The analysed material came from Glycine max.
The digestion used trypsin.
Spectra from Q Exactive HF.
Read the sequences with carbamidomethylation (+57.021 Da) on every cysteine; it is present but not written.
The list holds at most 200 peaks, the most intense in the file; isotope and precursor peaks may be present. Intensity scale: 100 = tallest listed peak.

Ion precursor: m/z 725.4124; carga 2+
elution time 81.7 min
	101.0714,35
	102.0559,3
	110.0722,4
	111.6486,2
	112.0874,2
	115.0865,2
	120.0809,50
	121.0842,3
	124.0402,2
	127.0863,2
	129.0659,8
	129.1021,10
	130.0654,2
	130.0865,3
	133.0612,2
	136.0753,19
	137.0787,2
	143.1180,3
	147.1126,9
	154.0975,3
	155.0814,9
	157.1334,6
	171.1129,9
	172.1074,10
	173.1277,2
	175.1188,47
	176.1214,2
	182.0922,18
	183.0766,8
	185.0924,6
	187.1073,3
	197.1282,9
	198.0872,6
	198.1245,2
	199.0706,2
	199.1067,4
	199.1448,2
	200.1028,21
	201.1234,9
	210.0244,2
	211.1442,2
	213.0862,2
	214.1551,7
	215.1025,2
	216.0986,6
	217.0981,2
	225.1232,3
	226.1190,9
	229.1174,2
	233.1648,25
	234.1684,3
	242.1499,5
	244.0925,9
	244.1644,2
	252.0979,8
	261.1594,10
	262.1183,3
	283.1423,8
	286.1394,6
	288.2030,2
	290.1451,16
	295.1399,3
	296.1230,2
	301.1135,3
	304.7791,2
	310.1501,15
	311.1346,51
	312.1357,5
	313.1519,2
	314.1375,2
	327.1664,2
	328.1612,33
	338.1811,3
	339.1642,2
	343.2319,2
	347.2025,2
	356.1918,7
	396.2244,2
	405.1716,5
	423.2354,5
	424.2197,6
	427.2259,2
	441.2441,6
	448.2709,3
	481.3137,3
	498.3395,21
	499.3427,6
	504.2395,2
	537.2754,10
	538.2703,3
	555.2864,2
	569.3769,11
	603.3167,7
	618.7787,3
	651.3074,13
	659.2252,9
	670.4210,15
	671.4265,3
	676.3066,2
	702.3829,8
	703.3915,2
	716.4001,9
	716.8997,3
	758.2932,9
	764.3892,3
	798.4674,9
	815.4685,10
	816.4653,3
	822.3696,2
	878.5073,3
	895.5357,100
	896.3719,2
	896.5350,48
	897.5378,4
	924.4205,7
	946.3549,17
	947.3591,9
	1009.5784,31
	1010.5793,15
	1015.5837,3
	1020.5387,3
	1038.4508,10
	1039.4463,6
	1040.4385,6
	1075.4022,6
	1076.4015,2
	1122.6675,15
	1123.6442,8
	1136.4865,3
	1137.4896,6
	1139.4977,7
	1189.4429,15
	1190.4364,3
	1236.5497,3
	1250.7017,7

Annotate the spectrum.
y1: 175.12
y2: 288.20
y4: 498.34
y5: 569.38
y6: 670.42
y8: 895.54
y8++: 448.27
y9: 1009.58
y10: 1122.67
b2: 200.10
b3: 328.16
b4: 441.24
b5: 555.29
y4-NH3: 481.31
y8-NH3: 878.51
b2-H2O: 182.09
b2-NH3: 183.08
b3-H2O: 310.15
b3-NH3: 311.13
b4-H2O: 423.24
b4-NH3: 424.22
b5-H2O: 537.28
a1: 101.07
a2: 172.11
precursor-H2O++: 716.40
internal PQ-CO: 198.12
internal PL: 211.14
internal QL-CO: 214.16
internal PQ: 226.12
internal QL: 242.15
internal PQT: 327.17
internal QLN: 356.19
imm R-NH3: 112.09
y1 M+1: 176.12
b3-NH3 M+1: 312.14
y4 M+1: 499.34
y6 M+1: 671.43
precursor-H2O++ M+1: 716.90
y8 M+1: 896.54
y8 M+2: 897.54
y9 M+1: 1010.58

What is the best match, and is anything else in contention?
QAQLNPQTAPLLR
How sure: confident, 99%
Not ruled out: none found